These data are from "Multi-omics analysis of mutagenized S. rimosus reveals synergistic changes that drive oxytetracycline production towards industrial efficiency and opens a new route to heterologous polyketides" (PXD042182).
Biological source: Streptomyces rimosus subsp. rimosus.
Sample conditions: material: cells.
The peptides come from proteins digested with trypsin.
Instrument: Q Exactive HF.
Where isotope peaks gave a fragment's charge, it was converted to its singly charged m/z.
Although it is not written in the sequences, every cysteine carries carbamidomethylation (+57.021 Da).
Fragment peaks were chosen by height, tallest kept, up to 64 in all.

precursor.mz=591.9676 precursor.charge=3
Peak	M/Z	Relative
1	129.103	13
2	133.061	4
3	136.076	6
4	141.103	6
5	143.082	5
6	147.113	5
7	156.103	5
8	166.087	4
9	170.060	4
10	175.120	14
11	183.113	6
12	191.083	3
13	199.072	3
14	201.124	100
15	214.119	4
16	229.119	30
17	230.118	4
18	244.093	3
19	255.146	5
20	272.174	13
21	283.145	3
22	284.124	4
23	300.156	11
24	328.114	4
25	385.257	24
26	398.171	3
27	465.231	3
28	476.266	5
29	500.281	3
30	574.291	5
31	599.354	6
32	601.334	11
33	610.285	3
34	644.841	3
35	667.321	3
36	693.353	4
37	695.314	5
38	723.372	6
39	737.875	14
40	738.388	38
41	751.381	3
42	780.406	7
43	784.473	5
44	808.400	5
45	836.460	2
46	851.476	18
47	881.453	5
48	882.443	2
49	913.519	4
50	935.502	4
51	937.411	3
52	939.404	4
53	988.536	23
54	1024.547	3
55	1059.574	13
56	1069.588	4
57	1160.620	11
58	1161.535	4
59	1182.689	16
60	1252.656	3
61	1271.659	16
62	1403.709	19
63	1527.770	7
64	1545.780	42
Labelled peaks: 175.120 is y1 +R | 272.174 is y2 +P | 385.257 is y3 +I | 500.281 is y4 +D | 601.334 is y5 +T | 738.388 is y6 +H | 851.476 is y7 +L | 988.536 is y8 +H | 1059.574 is y9 +A | 1160.620 is y10 +T | 644.841 is y11++ +Q | 1403.709 is y12 +D | 737.875 is y13++ +A | 1545.780 is y14 +A | 229.119 is b2 +DI | 300.156 is b3 +A | 255.146 is y2-NH3 | 1271.659 is y11-NH3 | 693.353 is y12-H2O++ | 1527.770 is y14-H2O | 201.124 is a2 | 143.082 is internal AA | 244.093 is internal DQ
Proposed sequence: DIAADQTAHLHTDIPR
Probability correct: 0.99
Mass error: +0.2 ppm
Share of listed intensity explained: 69%
Bond coverage: 14 of 15
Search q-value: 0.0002
From protein: Membrane dipeptidase (Peptidase family M19) (SRIMR7_24930, A0ABY3Z503)
Precursor neutral mass: 1772.881 Da
Order not fixed by the main ion series: D1-I2